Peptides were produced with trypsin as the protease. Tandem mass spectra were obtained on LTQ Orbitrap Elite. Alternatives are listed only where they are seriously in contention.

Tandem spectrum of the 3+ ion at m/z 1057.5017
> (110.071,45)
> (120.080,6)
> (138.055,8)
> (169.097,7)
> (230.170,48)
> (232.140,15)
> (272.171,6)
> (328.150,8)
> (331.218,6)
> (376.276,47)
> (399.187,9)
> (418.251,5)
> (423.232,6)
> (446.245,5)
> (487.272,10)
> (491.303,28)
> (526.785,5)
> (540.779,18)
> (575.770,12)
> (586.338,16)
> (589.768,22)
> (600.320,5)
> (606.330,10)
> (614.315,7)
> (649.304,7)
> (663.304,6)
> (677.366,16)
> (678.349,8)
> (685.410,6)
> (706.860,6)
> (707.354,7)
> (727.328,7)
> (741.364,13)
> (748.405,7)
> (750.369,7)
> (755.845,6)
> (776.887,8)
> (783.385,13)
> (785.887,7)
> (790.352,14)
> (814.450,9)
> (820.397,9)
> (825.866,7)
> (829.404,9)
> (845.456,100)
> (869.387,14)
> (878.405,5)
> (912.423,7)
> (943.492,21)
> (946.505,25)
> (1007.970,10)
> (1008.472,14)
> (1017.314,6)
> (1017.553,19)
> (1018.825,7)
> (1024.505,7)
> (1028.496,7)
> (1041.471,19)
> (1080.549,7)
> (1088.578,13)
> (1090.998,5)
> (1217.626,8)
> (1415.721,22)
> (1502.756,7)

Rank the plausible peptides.
[TMT6plex]-TSS[Phospho]VVEEHFQGSASPTEAATPAADDK[TMT6plex]
ID confidence: 95%
Close rivals: none close

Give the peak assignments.
m/z 110.071: imm(H)
m/z 120.080: imm(F)
m/z 169.097: internal PA
m/z 230.170: whole tag
m/z 328.150: internal PTE
m/z 331.218: b1
m/z 376.276: y1
m/z 399.187: internal PTEA
m/z 418.251: b2
m/z 423.232: y6 2+
m/z 487.272: b3-H3PO4
m/z 491.303: y2
m/z 540.779: b8-H3PO4 2+
m/z 586.338: b4-H3PO4
m/z 589.768: b8 2+
m/z 606.330: y3
m/z 614.315: b9-H3PO4 2+
m/z 663.304: b9 2+
m/z 677.366: y4
m/z 678.349: b10-H3PO4 2+
m/z 685.410: b5-H3PO4
m/z 706.860: b11-H3PO4 2+
m/z 727.328: b10 2+
m/z 748.405: y5
m/z 750.369: b12-H3PO4 2+
m/z 755.845: b11 2+
m/z 783.385: b5
m/z 785.887: b13-H3PO4 2+
m/z 790.352: b12-H2O 2+
m/z 814.450: b6-H3PO4
m/z 825.866: b13-H2O 2+
m/z 829.404: b14-H3PO4 2+
m/z 845.456: y6
m/z 869.387: b14-H2O 2+
m/z 912.423: b6
m/z 943.492: b7-H3PO4
m/z 946.505: y7
m/z 1028.496: b18-H3PO4 2+
m/z 1041.471: b7
m/z 1080.549: b8-H3PO4
m/z 1088.578: y9
m/z 1217.626: y10
m/z 1415.721: y12
m/z 1502.756: y13

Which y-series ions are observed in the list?
y1, y2, y3, y4, y5, y6, y7, y9, y10, y12 and y13.

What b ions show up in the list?
b1, b2, b5, b6, b7, b8, b9, b10 and b11.

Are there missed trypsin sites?
Missed cleavages: none.